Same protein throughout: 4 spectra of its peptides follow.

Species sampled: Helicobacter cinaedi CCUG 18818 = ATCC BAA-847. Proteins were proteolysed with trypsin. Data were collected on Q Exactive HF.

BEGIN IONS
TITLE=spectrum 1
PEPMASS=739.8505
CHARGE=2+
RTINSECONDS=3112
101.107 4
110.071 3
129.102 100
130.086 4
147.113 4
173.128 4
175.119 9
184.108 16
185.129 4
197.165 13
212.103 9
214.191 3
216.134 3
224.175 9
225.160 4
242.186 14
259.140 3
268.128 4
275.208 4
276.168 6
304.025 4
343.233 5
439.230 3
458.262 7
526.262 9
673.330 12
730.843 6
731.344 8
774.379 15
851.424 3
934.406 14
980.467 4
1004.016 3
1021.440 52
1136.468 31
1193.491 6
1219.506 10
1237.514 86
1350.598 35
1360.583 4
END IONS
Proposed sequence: KLTDSC(cam)TFSYTR
Assignment confidence: almost certain, 99%
Peak identities:
1237.514 → y_10
1021.440 → y_8
1350.598 → y_11
1136.468 → y_9
774.379 → y_6
242.186 → b_2
934.406 → y_7
673.330 → y_5
1219.506 → y_10-H2O
175.119 → y_1
224.175 → b_2-H2O
526.262 → y_4
731.344 → p-NH3++
458.262 → b_4
276.168 → y_2
730.843 → p-H2O++
343.233 → b_3
101.107 → a_1
225.160 → b_2-NH3
214.191 → a_2
439.230 → y_3
259.140 → y_2-NH3

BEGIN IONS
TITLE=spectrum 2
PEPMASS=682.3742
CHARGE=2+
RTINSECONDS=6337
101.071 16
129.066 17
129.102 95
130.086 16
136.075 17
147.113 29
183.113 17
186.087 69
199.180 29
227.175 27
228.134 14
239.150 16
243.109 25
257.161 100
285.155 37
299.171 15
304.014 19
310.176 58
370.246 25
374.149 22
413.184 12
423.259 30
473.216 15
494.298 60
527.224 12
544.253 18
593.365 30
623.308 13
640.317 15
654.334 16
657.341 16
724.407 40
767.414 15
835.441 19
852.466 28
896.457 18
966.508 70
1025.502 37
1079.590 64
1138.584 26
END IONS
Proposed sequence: GAGVLNQMVALYK
Assignment confidence: almost certain, 99%
Peak identities:
257.161 → a_4
129.102 → y_1-H2O
966.508 → y_8
186.087 → b_3
1079.590 → y_9
494.298 → y_4
310.176 → y_2
724.407 → y_6
285.155 → b_4
593.365 → y_5
423.259 → y_3
147.113 → y_1
852.466 → y_7
243.109 → internal NQ
374.149 → internal NQM
835.441 → y_7-NH3
129.066 → b_2
136.075 → imm(Y)
101.071 → a_2
130.086 → y_1-NH3
473.216 → internal NQMV
228.134 → internal LN
Apparently also in the isolation window: LLIEEILNHDR, charge 2, m/z 682.88; its peaks: b_2 227.175, y_5 654.334, y_6 767.414, y_7 896.457, y_8 1025.502, y_9 1138.584

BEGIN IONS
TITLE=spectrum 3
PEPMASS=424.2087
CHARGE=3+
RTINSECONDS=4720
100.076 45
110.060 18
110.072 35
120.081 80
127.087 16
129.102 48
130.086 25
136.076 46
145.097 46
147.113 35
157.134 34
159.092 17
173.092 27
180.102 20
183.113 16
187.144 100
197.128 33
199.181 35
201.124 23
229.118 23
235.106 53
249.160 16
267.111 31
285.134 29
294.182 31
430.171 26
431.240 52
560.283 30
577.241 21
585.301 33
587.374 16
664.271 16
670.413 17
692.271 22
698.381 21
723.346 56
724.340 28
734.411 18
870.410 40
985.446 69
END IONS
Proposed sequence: ATIDFYEHFK
Assignment confidence: almost certain, 99%
Peak identities:
120.081 → imm(F)
985.446 → y_7
723.346 → y_5
431.240 → y_3
129.102 → y_1-H2O
145.097 → a_2
136.076 → imm(Y)
870.410 → y_6
110.072 → imm(H)
147.113 → y_1
294.182 → y_2
267.111 → internal EH
560.283 → y_4
285.134 → internal HF
173.092 → b_2
430.171 → internal YEH
130.086 → y_1-NH3
201.124 → internal ID-CO
229.118 → internal ID
577.241 → internal FYEH

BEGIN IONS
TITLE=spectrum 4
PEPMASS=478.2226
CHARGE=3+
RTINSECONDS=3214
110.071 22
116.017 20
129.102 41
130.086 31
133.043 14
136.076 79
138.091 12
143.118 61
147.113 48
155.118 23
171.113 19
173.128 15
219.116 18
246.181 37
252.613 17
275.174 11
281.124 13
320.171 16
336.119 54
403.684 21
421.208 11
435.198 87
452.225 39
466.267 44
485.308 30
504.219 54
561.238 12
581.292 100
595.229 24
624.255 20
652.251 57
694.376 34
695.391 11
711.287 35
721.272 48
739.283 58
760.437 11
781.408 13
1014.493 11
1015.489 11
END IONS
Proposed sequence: RYDC(cam)GSIDGYVK
Assignment confidence: almost certain, 99%
Peak identities:
581.292 → y_5
435.198 → b_3
136.076 → imm(Y)
739.283 → b_6
652.251 → b_5
336.119 → internal DGY
721.272 → b_6-H2O
147.113 → y_1
466.267 → y_4
129.102 → y_1-H2O
246.181 → y_2
711.287 → a_6
694.376 → y_6
130.086 → y_1-NH3
595.229 → b_4
624.255 → a_5
320.171 → b_2
133.043 → imm(C(cam))
781.408 → y_7

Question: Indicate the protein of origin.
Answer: UTP--glucose-1-phosphate uridylyltransferase (galU, A0AAI8ML76).

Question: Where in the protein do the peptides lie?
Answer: KLTDSCTFSYTR (90-101), GAGVLNQMVALYK (138-150), RYDCGSIDGYVK (252-263), ATIDFYEHFK (264-273).

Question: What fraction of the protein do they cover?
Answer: 47 of 274 residues; coverage 17%.